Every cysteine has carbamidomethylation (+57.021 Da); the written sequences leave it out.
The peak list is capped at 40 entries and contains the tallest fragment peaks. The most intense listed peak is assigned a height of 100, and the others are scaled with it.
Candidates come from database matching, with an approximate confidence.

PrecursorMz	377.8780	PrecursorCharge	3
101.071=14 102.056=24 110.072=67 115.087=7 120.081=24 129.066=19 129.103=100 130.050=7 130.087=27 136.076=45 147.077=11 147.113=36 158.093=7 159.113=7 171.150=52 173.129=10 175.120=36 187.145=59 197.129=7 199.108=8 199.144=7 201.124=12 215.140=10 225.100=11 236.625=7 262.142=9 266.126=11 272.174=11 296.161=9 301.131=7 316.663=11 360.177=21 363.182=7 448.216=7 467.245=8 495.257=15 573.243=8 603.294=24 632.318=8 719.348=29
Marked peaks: 110.072: H immonium; 129.103: y1-H2O+; 130.087: y1-NH3+; 136.076: Y immonium; 147.113: y1+; 171.150: a2+; 187.145: internal-TI-CO; 197.129: internal-TI-H2O; 199.144: b2+; 201.124: y2-NH3+; 215.140: internal-TI; 225.100: internal-SH; 316.663: y6++; 360.177: y7++; 467.245: y9++; 495.257: y5+; 632.318: y6+; 719.348: y7+
Call: VVTISHGGYAK
Chance of being right: 99%
PTMs: none | Formula: C51H82N14O15 | Calculated mass: 1130.6084 Da | Precursor mass error: +3.3 ppm | Share of listed intensity explained: 66% | Observed mass: 1130.612 Da | Order taken from the database: T3-I4, G7-A10

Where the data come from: Proteins were digested with trypsin. Instrument and fragmentation method: Q Exactive, HCD.